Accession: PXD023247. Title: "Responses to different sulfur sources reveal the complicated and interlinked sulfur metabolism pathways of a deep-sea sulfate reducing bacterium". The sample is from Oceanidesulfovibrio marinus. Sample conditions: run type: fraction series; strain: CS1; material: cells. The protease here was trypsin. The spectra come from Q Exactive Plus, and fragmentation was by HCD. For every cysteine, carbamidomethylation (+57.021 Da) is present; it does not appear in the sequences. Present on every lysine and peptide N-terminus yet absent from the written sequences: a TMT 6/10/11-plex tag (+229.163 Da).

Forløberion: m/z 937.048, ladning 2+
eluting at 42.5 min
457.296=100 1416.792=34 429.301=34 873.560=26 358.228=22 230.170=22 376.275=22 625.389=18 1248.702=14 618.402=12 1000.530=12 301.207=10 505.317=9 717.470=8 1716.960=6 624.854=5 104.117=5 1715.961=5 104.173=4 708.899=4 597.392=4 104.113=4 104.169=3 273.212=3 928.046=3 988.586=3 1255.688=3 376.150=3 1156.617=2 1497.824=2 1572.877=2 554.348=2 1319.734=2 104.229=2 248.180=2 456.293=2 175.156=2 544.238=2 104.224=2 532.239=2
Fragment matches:
m/z 376.275: y1
m/z 505.317: y2
m/z 618.402: y3
m/z 717.470: y4
m/z 873.560: y6
m/z 988.586: y7
m/z 1248.702: y9
m/z 624.854: y9 2+
m/z 1319.734: y10
m/z 1416.792: y11
m/z 708.899: y11 2+
m/z 1572.877: y13
m/z 301.207: b1
m/z 358.228: b2
m/z 457.296: b3
m/z 554.348: b4
m/z 625.389: b5
m/z 1000.530: b8
m/z 1156.617: b10
m/z 1255.688: b11
m/z 1497.824: b13
m/z 273.212: a1
m/z 429.301: a3
m/z 597.392: a5
m/z 928.046: precursor-H2O 2+
m/z 376.150: int. PYD
m/z 532.239: int. PYDGV
m/z 544.238: int. PAPYD
m/z 230.170: intact tag
Best candidate: AGVPAPYDGVVLEK (99%)
Molecular formula: C81[13C]8H143N17[15N]2O24 | Explained intensity: 91% | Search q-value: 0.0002 | Residues whose order the peaks leave open: P6-Y7, G9-V10